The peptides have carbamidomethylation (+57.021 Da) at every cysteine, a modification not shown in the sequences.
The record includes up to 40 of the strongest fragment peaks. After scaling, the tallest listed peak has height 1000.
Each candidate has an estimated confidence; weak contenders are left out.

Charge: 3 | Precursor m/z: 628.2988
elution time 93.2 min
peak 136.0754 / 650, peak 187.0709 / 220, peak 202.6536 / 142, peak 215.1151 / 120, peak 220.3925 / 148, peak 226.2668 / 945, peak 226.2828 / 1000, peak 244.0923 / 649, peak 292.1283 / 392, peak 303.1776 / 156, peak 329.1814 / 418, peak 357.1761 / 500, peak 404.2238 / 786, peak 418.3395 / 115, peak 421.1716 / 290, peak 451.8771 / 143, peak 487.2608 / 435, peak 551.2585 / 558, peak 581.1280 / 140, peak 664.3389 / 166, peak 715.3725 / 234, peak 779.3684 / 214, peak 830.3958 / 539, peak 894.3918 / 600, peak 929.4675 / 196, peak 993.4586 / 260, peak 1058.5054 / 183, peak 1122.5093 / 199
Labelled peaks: 404.2238 y4, 136.0754 Imm-Y, 244.0923 b3, 894.3918 y8, 551.2585 y5, 830.3958 y8-CH4SO, 357.1761 b4, 487.2608 y5-CH4SO, 329.1814 a4, 292.1283 int(YQ), 421.1716 int(YQE), 993.4586 y9, 715.3725 y7-CH4SO, 187.0709 b2, 779.3684 y7, 1122.5093 y10, 929.4675 y9-CH4SO, 1058.5054 y10-CH4SO, 664.3389 y6, 303.1776 y3, 215.1151 y2-NH3
Peptide call: ADGLIYQEVDDLM(ox)TAGR (99%)
Molecular formula: C79H127N21O30S
Calculated mass: 1881.8778 Da
Matched intensity: 75%
Backbone bonds with an ion: 11 of 16
Protein's organism: Chlamydomonas reinhardtii
Order taken from the database: A1-D2, I5-Q7, A15-R17

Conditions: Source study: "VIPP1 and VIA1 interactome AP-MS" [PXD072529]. The study's record names Synechocystis sp. PCC 6803 and Chlamydomonas reinhardtii. Sample details: extract: co-immunoprecipitation eluate, in-gel trypsin digest. The protein sample was treated with trypsin for digestion. Fragmented using HCD.